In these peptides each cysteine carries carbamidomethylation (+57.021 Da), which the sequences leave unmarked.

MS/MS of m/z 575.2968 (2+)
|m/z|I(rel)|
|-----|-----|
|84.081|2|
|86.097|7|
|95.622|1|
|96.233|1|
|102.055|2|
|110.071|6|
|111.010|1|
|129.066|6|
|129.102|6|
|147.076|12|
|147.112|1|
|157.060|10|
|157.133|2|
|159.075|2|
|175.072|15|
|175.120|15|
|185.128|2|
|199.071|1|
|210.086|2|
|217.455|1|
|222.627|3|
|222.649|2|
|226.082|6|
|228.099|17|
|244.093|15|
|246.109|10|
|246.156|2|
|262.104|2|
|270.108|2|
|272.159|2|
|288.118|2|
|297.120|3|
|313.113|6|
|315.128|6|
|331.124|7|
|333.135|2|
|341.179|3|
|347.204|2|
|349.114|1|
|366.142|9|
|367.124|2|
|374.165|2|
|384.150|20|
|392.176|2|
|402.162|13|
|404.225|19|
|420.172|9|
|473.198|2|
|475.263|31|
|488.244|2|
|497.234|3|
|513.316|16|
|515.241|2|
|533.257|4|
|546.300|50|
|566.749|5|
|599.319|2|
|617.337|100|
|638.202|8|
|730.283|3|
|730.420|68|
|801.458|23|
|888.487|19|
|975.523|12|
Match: SSSSAIAAAGTAR 99%
Modifications: none; Calculated mass: 1148.5786 Da; Error: +0.4 ppm; Cleavages seen: 11 of 12; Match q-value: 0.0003; Precursor neutral mass: 1148.579 Da; Residues whose order the peaks leave open: none
Peak identities:
- 617.337: y7
- 730.420: y8
- 546.300: y6
- 475.263: y5
- 801.458: y9
- 888.487: y10
- 404.225: y4
- 228.099: internal-SSA-H2O
- 175.072: b2
- 244.093: b3-H2O
- 175.120: y1
- 402.162: b5-H2O
- 147.076: a2
- 975.523: y11
- 246.109: internal-SSA
- 157.060: b2-H2O
- 420.172: b5
- 331.124: b4-H2O
- 86.097: imm(L/I)
- 129.066: internal-AG
- 533.257: b6
- 159.075: internal-SA
- 157.133: internal-AI-CO
- 272.159: internal-SAI
- 262.104: b3
- 185.128: internal-AI
- 347.204: y3
- 392.176: a5
- 246.156: y2

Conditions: organism=Verticillium dahliae JR2. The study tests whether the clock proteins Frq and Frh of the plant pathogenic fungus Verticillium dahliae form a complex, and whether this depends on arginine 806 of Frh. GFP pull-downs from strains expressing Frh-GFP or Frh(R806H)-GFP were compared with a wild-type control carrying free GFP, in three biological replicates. Experimental condition: strain: JR2; material: mycelium; medium: simulated xylem medium; time: 2 days; extract: GFP pull-down eluate. Digested with trypsin. Data were collected on Q Exactive HF. Processing: isotope clusters collapsed and converted to charge 1; other peaks left as measured.